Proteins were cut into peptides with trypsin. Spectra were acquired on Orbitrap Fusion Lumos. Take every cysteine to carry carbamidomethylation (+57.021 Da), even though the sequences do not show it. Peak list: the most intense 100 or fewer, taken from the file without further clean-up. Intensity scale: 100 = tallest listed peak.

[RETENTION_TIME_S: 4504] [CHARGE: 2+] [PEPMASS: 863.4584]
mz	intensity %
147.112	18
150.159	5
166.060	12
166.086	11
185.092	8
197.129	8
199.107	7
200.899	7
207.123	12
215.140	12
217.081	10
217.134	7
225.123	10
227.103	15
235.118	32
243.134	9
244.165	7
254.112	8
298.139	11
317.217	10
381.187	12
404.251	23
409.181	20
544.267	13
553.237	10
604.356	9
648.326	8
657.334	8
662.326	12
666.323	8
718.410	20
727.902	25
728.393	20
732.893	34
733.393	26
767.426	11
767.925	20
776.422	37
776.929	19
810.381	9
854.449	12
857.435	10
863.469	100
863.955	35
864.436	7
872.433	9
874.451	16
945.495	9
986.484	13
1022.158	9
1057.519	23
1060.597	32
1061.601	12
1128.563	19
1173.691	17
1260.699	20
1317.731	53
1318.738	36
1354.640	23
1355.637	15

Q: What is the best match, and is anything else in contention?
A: SSPHGSLGSVVNSLSGLK
Match confidence: 99%

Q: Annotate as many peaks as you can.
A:
- y1, 147.112
- SP internal, 185.092
- PH-CO internal, 207.123
- PH internal, 235.118
- b3-H2O, 254.112
- y3, 317.217
- a4, 381.187
- y4, 404.251
- b4, 409.181
- b6, 553.237
- y6, 604.356
- b7, 666.323
- y7, 718.410
- y15²⁺, 727.902
- y16-H2O²⁺, 767.426
- y16-NH3²⁺, 767.925
- y16²⁺, 776.422
- y16²⁺ iso1, 776.929
- b9, 810.381
- prec-H2O²⁺, 854.449
- y11, 1060.597
- y11 iso1, 1061.601
- y12, 1173.691
- y13, 1260.699
- y14, 1317.731
- y14 iso1, 1318.738